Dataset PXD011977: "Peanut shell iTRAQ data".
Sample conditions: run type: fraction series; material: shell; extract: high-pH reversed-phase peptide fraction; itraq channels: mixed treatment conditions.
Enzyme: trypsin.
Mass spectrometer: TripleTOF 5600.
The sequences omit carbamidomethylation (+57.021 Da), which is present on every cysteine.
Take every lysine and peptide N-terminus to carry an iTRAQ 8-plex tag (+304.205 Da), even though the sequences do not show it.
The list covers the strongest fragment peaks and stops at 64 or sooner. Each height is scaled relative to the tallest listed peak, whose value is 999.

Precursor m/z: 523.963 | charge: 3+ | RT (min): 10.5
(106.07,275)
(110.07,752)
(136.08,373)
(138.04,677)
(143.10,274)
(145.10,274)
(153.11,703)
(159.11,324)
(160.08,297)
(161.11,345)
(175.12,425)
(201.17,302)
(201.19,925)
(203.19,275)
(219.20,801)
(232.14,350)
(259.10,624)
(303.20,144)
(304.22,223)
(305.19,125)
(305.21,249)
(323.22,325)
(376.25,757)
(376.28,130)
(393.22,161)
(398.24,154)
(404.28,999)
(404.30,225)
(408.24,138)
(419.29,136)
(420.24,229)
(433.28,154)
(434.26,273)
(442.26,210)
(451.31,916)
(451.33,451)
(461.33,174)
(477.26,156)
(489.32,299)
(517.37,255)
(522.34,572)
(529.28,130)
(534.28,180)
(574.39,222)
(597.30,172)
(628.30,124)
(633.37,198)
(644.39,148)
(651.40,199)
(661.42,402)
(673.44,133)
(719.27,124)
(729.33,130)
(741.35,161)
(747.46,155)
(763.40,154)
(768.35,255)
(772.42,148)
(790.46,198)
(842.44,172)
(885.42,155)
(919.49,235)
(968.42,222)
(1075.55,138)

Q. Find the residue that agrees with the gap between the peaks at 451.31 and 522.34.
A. The gap is 71.03, which matches alanine (A), residue mass 71.04.

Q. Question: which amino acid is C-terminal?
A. Lysine, symbol K.

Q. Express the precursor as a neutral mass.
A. Using (m/z − 1.00728) × 3, the mass is 1568.867 Da.

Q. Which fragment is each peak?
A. 376.28 a1, 404.28 b1, 451.31 y1, 517.37 b2, 522.34 y2, 574.39 b3, 633.37 y3-H2O, 651.40 y3, 661.42 b4, 763.40 y4-NH3, 790.46 b5, 919.49 b6

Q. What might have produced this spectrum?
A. VLGSEEEAK [99%]

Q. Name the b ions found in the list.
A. b1, b2, b3, b4, b5 and b6.

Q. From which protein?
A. MORF/ORRM1/DAG-like MORF domain-containing protein (Ahy_A01g001011, A0A445EM34), residues 735 to 743 (other genes whose proteins hold it: 5).

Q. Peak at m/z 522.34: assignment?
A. The peak at m/z 522.34 is y2: the last 2 residues (AK), charge 1+.

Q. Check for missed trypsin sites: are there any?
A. Zero missed sites.